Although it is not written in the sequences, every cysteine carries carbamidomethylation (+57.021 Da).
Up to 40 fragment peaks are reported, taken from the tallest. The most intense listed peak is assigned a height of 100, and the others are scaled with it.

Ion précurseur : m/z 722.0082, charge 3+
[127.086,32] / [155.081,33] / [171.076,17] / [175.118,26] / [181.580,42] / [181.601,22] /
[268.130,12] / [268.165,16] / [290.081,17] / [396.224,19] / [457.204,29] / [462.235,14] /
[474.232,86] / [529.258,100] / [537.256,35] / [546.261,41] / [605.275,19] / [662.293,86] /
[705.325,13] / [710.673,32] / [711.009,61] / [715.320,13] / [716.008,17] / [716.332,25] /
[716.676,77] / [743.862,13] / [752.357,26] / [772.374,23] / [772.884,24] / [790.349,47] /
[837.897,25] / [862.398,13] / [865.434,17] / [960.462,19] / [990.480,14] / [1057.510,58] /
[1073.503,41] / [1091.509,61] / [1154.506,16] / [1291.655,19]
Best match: unknown

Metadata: The sample was obtained from Homo sapiens. Sample details: material: sural nerve tissue, fresh frozen; extract: 8 M urea, Bioruptor sonication. Proteolysis was carried out with trypsin. The instrument in this experiment was Orbitrap Eclipse; ions were fragmented by HCD.